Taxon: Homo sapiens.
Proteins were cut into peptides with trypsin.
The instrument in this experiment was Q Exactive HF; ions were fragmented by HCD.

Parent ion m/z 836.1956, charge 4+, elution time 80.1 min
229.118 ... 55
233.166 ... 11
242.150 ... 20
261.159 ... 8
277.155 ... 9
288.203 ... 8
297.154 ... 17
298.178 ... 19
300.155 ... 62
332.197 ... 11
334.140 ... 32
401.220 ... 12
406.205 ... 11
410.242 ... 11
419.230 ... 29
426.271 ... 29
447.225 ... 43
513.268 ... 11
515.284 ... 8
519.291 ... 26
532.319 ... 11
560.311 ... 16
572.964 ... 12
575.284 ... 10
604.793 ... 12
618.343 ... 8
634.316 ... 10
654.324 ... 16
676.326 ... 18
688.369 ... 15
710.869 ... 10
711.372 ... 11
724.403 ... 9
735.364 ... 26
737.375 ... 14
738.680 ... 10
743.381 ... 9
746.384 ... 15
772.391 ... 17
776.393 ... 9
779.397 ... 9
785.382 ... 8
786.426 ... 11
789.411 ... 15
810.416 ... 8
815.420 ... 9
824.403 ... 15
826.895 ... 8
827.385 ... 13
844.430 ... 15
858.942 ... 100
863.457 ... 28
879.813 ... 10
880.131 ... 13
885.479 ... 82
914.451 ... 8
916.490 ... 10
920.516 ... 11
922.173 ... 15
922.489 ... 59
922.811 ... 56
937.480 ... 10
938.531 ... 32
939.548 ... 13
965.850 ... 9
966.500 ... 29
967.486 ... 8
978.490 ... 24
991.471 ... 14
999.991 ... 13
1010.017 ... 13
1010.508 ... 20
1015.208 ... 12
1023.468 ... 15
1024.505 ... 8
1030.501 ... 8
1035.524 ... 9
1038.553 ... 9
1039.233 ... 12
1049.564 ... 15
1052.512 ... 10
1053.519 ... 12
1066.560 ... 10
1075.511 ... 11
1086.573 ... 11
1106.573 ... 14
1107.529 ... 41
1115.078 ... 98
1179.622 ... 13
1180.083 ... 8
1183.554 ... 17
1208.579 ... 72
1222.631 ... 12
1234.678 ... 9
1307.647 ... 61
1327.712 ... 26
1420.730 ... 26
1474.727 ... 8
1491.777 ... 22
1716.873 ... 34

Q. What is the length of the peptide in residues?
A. It contains 31 residues.

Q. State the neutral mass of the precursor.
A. 3340.753 Da, from (m/z − 1.00728) × 4.

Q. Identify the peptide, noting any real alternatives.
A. LDAFLQPLSKPLSSQPQAIVTEDKTDISSGR (confidence 0.99)

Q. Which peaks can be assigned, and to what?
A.
- b(2), 229.118
- internal-FL-CO, 233.166
- internal-LQ, 242.150
- internal-FL, 261.159
- internal-PQA, 297.154
- internal-PLS, 298.178
- b(3), 300.155
- internal-AFL, 332.197
- internal-DAF, 334.140
- y(4), 406.205
- internal-PQAI, 410.242
- a(4), 419.230
- internal-PLSK, 426.271
- b(4), 447.225
- internal-PLSSQ, 513.268
- y(5), 519.291
- b(5), 560.311
- y(16) 3+, 572.964
- y(11) 2+, 604.793
- y(6), 634.316
- y(12) 2+, 654.324
- b(6), 688.369
- y(13) 2+, 710.869
- y(20) 3+, 711.372
- y(7), 735.364
- y(14)-H2O 2+, 737.375
- y(14) 2+, 746.384
- y(22) 3+, 786.426
- y(15) 2+, 810.416
- y(23) 3+, 815.420
- y(16) 2+, 858.942
- y(8), 863.457
- y(25) 3+, 885.479
- y(17)-NH3 2+, 914.451
- y(27) 3+, 965.850
- y(18) 2+, 966.500
- y(9), 978.490
- y(19) 2+, 1010.017
- y(29) 3+, 1038.553
- y(20) 2+, 1066.560
- y(21)-NH3 2+, 1106.573
- y(10), 1107.529
- y(21) 2+, 1115.078
- y(11), 1208.579
- y(23) 2+, 1222.631
- y(12), 1307.647
- y(25) 2+, 1327.712
- y(13), 1420.730
- y(14)-NH3, 1474.727
- y(14), 1491.777
- y(16), 1716.873

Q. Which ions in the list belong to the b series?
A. b2, b3, b4, b5 and b6.

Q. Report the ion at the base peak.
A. Ion: y(16) 2+. m/z: 858.942. Corresponds to the last 16 residues (PQAIVTEDKTDISSGR), charge 2+.